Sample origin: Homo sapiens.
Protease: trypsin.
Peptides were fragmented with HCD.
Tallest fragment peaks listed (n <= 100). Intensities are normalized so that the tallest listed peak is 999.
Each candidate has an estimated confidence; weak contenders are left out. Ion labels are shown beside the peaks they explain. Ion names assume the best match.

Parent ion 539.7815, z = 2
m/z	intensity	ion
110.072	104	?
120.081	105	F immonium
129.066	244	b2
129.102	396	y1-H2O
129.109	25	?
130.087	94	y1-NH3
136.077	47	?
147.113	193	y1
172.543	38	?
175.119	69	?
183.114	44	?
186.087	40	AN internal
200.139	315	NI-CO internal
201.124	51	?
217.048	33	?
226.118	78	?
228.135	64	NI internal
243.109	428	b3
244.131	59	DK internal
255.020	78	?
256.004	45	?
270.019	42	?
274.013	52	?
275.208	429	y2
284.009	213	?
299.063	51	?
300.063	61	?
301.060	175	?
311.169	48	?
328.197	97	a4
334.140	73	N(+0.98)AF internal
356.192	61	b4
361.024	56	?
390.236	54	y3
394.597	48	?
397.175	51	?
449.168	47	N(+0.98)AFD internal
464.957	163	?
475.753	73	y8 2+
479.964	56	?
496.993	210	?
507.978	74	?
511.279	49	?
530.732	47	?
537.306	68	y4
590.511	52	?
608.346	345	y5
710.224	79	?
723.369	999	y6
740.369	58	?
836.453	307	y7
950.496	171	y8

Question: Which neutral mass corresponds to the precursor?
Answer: 1077.548 Da, found by subtracting 1.00728 from the m/z and multiplying the difference by 2.

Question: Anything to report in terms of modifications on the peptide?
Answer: Yes (deamidation on N5).

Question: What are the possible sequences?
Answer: GANIN(+0.98)AFDKK
Estimated probability: 99%

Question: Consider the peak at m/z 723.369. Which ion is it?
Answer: The ion observed at m/z 723.369 is y6. It represents the last 6 residues (NAFDKK), charge 1+.